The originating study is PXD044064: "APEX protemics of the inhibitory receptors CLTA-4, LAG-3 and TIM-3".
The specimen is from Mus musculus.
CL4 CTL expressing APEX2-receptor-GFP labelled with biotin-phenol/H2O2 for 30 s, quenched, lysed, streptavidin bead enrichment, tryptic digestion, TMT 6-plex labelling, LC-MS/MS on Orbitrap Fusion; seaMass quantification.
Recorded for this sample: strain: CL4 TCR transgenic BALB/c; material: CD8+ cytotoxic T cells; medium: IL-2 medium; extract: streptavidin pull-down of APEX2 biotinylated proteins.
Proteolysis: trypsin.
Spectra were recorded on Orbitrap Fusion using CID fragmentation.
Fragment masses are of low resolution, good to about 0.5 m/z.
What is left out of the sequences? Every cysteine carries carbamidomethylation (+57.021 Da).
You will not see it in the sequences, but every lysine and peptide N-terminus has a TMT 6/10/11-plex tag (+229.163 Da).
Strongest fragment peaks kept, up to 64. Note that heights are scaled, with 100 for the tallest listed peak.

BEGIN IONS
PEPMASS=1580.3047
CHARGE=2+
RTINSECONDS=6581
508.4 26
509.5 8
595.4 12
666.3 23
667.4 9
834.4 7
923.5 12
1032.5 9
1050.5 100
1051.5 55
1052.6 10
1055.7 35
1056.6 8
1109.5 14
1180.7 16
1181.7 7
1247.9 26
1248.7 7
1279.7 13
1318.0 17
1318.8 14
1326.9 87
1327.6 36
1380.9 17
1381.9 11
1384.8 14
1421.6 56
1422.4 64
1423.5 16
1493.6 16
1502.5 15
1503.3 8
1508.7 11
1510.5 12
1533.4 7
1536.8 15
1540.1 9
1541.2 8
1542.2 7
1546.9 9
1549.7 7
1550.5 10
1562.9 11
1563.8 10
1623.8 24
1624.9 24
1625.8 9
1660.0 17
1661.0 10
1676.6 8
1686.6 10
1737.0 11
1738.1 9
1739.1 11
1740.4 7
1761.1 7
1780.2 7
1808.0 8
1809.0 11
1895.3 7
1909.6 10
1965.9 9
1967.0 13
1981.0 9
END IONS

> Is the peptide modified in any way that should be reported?
No modification to report.

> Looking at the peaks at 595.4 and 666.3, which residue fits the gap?
Spacing 70.9 -> alanine (A), residue mass 71.0.

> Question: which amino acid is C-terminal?
Arginine, i.e. R.

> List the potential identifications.
YDSAPATDGSGTALGWTVAWKNNYR
Confidence in the match: very strong, 99%
Runners-up: none close

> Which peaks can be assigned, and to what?
923.5 [y5], 1109.5 [y6], 1180.7 [y7], 1279.7 [y8], 1380.9 [y9], 1623.8 [y11], 1737.0 [y12], 1808.0 [y13], 1965.9 [y15], 1055.7 [y17^2], 1247.9 [y21^2], 1326.9 [y23^2], 508.4 [b2], 595.4 [b3], 666.3 [b4], 834.4 [b6], 1050.5 [b8], 1536.8 [b14], 1549.7 [y10-NH3], 1032.5 [b8-H2O], 1508.7 [a14], 509.5 [b2 13C], 667.4 [b4 13C], 1051.5 [b8 13C], 1181.7 [y7 13C], 1381.9 [y9 13C], 1624.9 [y11 13C], 1738.1 [y12 13C], 1809.0 [y13 13C], 1967.0 [y15 13C]

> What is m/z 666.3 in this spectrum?
What appears at m/z 666.3 is b4, namely the first 4 residues (YDSA), charge 1+.

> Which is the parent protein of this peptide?
Streptavidin (P22629, Streptomyces avidinii), residues 84 to 108.

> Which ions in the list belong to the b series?
b2, b3, b4, b6, b8 and b14.